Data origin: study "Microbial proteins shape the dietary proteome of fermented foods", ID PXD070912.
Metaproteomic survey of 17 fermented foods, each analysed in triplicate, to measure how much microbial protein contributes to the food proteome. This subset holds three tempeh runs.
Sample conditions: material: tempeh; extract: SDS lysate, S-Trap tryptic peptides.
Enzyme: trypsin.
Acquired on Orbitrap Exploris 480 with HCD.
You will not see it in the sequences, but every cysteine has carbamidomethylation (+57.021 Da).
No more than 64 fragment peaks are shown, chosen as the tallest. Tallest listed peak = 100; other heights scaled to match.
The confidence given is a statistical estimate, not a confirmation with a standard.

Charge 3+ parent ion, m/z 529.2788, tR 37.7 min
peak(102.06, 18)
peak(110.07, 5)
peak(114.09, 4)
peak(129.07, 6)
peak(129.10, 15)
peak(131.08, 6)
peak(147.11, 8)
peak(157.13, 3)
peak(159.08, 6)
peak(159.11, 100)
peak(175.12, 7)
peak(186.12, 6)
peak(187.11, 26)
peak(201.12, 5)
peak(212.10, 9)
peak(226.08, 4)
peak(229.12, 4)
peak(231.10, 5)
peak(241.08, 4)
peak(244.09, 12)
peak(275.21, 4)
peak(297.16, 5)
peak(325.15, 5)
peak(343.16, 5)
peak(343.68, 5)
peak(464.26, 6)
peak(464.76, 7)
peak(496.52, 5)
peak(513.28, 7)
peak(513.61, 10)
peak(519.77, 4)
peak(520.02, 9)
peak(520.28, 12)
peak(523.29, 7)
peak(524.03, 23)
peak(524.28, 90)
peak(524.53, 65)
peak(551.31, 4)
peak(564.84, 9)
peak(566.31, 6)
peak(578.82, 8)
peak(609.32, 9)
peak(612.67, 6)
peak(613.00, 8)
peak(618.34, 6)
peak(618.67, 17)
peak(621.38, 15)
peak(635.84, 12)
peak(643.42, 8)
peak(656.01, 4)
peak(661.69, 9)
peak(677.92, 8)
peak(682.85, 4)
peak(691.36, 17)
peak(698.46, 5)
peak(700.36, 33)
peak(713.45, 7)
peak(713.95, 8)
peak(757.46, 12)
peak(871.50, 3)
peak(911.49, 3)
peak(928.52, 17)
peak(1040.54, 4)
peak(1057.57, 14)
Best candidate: SVENVEGNGGPGTIKK
Confidence in the match: 99%
Runners-up: none close
Modified residues: none
Formula: C66H112N20O25
Calculated mass: 1584.8107 Da
Share of listed intensity explained: 43%
Bonds covered: 10 of 15
Measured neutral mass: 1584.815 Da
Order not shown by the fragments: S1-V2, P11-I14
Assignments:
102.06  imm E
129.10  y1-H2O
147.11  y1
159.11  a2
187.11  b2
212.10  internal-GGP
275.21  y2
464.76  y10^2
520.28  y11-H2O^2
578.82  y12^2
635.84  y13^2
643.42  y6
691.36  y14-H2O^2
700.36  y14^2
757.46  y8
871.50  y9
911.49  y10-NH3
928.52  y10
1040.54  y11-NH3
1057.57  y11